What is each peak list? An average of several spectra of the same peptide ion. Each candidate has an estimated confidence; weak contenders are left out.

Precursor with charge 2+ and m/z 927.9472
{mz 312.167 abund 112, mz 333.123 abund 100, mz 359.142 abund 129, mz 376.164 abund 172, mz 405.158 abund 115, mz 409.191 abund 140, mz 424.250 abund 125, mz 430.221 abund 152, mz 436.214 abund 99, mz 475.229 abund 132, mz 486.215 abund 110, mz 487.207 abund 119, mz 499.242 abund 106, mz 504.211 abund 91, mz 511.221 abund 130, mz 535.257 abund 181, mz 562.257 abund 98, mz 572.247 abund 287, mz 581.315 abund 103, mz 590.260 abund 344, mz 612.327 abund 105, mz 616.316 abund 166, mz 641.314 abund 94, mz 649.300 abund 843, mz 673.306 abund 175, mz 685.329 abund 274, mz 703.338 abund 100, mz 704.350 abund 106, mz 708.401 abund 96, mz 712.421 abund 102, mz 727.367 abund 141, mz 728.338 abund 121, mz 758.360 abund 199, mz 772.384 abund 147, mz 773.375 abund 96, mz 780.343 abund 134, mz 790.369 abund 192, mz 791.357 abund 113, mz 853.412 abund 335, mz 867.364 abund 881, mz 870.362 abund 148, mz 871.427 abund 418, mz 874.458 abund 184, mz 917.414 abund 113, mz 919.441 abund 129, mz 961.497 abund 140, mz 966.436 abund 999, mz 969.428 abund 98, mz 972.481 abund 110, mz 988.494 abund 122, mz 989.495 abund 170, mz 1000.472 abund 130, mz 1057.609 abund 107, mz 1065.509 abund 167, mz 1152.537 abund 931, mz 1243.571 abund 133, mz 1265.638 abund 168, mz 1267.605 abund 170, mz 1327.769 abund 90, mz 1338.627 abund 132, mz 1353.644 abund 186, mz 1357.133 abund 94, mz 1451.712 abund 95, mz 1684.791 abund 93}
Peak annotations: y9 966.436, y11 1152.537, y8 867.364, y6 649.300, b9-H2O 871.427, b6 590.260, b6-H2O 572.247, b7-H2O 685.329, b8 790.369, y4 535.257, y12 1265.638, y10 1065.509, y7 780.343, prec-NH3^2+ 919.441, b10 988.494, int. SMGG 333.123, b7 703.338, a6 562.257, y14 1451.712
Putative IDs: {"TAAC(+57.02)VSLSVVSMGGTC(+57.02)VR": "very high, 99%"}
Mods: carbamidomethylation on C4 and carbamidomethylation on C16
Molecular formula: C74H131N23O26S3
Intensity explained: 52%
Backbone bonds with an ion: 9 of 17

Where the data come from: In terms of species, the sample is from Zea mays. Fragmentation type: CID.